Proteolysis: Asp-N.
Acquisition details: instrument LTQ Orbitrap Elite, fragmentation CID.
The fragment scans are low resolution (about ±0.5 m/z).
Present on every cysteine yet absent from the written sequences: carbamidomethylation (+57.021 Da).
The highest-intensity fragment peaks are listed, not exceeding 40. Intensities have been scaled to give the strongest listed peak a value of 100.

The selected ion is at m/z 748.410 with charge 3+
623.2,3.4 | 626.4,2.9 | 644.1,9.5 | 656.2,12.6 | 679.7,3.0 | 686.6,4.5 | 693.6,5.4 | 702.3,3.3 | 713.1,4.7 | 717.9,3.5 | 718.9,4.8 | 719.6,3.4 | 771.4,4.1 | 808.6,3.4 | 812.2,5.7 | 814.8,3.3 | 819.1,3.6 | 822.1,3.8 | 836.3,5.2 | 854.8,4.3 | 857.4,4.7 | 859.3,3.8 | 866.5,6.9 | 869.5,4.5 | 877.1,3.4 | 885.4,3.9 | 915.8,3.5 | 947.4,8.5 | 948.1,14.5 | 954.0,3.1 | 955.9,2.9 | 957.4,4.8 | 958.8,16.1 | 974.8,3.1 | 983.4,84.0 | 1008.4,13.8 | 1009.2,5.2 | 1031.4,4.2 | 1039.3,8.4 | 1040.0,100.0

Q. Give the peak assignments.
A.
957.4,y8
958.8,y16++
1008.4,y17++
644.1,b11++
947.4,b16++
983.4,b17++
1040.0,b18++

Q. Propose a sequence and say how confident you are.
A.
1. DIVFVETVKRVPPYSYALF 0.99

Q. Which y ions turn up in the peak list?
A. y8, y16 and y17.

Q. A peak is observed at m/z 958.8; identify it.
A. m/z 958.8 is y16++: the last 16 residues (FVETVKRVPPYSYALF), charge 2+.

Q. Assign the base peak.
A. m/z 1040.0: b18++, the first 18 residues (DIVFVETVKRVPPYSYAL), charge 2+.